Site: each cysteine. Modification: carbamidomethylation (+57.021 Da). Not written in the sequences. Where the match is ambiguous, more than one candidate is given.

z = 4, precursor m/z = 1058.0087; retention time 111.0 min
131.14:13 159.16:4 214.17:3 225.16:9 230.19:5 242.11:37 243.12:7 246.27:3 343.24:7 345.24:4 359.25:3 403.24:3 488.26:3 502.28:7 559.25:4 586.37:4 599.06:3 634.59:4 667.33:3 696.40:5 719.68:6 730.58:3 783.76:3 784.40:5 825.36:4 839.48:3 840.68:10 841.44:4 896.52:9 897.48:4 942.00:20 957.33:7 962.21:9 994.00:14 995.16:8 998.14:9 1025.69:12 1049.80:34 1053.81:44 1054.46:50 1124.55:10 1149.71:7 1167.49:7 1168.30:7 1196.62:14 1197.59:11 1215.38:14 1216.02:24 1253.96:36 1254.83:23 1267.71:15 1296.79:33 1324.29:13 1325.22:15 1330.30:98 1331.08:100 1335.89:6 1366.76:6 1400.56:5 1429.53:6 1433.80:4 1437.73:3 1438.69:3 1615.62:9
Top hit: LQTQDGSEFLLQAKDEEEMNGWLEAVANSVAEHAEIAR (99%)
Theoretical neutral mass: 4228.0019 Da; Precursor mass error: +0.9 ppm; Share of listed intensity explained: 49%; Protein: Spectrin beta chain (Sptbn4, Q8VIE5); Organism: Mus musculus; Measured neutral mass: 4228.006 Da
What each peak is: W immonium = 159.16, a2 = 214.17, b2-NH3 = 225.16, b2 = 242.11, y2 = 246.27, b3 = 343.24, y3 = 359.25, y4 = 488.26, y5 = 559.25, b5 = 586.37, y11++ = 599.06, y12++ = 634.59, y6 = 696.40, y14++ = 719.68, b7 = 730.58, y7 = 825.36, y16++ = 840.68, y8 = 896.52, y8 iso1 = 897.48, y26+++ = 957.33, y18++ = 962.21, y27-H2O+++ = 994.00, precursor-H2O++++ = 1053.81, y30+++ = 1124.55, y31+++ = 1167.49, y11 = 1196.62, y11 iso1 = 1197.59, y33+++ = 1215.38, y34+++ = 1253.96, y12 = 1267.71, y36+++ = 1330.30, y24++ = 1335.89, y13 = 1366.76, y14 = 1437.73, y14 iso1 = 1438.69

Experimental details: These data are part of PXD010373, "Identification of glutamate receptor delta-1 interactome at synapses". Sample source (organism): Mus musculus. Digestion: trypsin. Mass spectrometer Orbitrap Fusion Lumos, fragmentation HCD. MS2 resolution: low (0.5 m/z tolerance).